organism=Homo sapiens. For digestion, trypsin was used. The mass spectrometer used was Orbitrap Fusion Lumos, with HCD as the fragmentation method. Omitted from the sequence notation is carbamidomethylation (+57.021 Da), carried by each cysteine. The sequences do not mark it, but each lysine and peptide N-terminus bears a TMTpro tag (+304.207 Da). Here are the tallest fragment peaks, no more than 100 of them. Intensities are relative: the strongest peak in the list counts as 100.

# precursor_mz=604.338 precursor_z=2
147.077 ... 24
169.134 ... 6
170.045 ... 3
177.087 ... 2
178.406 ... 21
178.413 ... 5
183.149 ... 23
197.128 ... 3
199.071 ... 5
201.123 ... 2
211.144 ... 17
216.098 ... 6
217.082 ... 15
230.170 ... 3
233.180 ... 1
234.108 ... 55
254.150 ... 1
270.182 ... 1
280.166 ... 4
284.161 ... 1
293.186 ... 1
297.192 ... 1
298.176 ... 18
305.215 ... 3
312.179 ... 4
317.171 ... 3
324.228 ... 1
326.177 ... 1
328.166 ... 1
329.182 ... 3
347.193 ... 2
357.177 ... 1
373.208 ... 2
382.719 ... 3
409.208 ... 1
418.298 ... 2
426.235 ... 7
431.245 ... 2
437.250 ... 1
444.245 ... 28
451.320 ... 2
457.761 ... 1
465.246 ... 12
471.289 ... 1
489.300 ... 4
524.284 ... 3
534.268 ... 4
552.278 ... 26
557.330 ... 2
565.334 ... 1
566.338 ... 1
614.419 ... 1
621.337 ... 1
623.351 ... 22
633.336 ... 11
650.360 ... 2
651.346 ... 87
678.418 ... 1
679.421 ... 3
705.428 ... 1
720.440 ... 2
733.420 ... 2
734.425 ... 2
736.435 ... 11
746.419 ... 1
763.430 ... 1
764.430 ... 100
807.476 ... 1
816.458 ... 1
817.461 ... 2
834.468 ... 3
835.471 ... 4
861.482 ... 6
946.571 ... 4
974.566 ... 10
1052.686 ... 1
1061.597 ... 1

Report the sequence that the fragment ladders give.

Taking the precursor at m/z 604.338 with its charge of 2+, we get a neutral mass of 1206.661 Da.

y series, C-terminal residue first, counted from water plus a proton (19.018):
y1 147.077: +128.059 = Q
y2 234.108: +87.031 = S
y3 347.193: +113.085 = L/I
y4 444.245: +97.052 = P
y5 557.330: +113.085 = L/I
Final y -> MH+: 650.34 = unidentified residues

Here is the b series, read from the N-terminus and starting from a proton (1.007):
b1 465.246: +464.239 = C(+57.02) with the terminal +304.21
b2 552.278: +87.032 = S
b3 651.346: +99.068 = V
b4 764.430: +113.084 = L/I
b5 861.482: +97.052 = P
b6 974.566: +113.084 = L/I
b7 1061.597: +87.031 = S
Last b ion to whole peptide (MH+, less water): 128.06 = Q

The peptide in the match is CSVLPLSQ, at 1206.660 Da by calculation. These steps cannot tell L from I.

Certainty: high, 99%
Peak assignments: 147.08 -> y1+ | 183.15 -> internal-LP-CO | 201.12 -> internal-LS | 211.14 -> internal-LP | 216.10 -> y2-H2O+ | 217.08 -> y2-NH3+ | 234.11 -> y2+ | 280.17 -> internal-PLS-H2O | 298.18 -> internal-PLS | 305.22 -> tag ion | 324.23 -> internal-LPL | 329.18 -> y3-H2O+ | 347.19 -> y3+ | 426.24 -> y4-H2O+ | 437.25 -> a1+ | 444.25 -> y4+ | 465.25 -> b1+ | 524.28 -> a2+ | 534.27 -> b2-H2O+ | 552.28 -> b2+ | 557.33 -> y5+ | 623.35 -> a3+ | 633.34 -> b3-H2O+ | 651.35 -> b3+ | 736.44 -> a4+ | 746.42 -> b4-H2O+ | 764.43 -> b4+ | 861.48 -> b5+ | 946.57 -> a6+ | 974.57 -> b6+ | 1061.60 -> b7+